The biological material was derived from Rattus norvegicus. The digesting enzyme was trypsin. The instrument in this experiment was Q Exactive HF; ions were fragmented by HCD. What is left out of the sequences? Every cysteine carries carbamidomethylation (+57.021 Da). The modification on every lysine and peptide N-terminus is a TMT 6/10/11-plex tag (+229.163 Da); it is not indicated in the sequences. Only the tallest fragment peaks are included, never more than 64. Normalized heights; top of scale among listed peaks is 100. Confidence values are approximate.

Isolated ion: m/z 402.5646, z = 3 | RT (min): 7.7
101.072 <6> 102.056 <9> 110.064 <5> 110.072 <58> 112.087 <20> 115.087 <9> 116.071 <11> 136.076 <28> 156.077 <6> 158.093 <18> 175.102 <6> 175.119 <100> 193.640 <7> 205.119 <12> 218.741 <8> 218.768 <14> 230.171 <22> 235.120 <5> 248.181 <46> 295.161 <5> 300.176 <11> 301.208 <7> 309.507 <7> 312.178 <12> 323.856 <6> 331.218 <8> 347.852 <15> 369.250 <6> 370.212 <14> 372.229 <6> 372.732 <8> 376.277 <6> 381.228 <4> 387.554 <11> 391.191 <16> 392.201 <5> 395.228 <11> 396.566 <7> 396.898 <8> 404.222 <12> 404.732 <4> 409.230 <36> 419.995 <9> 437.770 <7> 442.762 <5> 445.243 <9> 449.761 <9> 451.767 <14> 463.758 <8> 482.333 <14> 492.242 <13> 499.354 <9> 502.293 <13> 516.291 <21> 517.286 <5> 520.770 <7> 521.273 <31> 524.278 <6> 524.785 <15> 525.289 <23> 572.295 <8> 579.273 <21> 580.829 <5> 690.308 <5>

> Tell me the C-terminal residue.
Residue: arginine (R).

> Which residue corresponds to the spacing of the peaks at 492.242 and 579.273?
Gap 87.031: serine (S), residue mass 87.032.

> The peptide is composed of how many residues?
Residues: 8.

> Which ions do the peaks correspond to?
175.119: y1 +R
391.191: y3 +SE
492.242: y4 +T
579.273: y5 +S
193.640: b1 2+ +R
499.354: b2 +L
451.767: b6 2+
516.291: b7 2+ +E
158.093: y1-NH3
690.308: y6-NH3
482.333: b2-NH3
442.762: b6-H2O 2+
396.566: precursor-H2O 3+
101.072: Q immonium
102.056: E immonium
112.087: R-NH3 immonium
230.171: intact tag
396.898: precursor-H2O 3+ isotope

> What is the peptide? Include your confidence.
RLQSTSER
Reliability: firm

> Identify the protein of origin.
ATP-dependent zinc metalloprotease YME1L1 (Yme1l1, Q925S8), residues 159 to 166.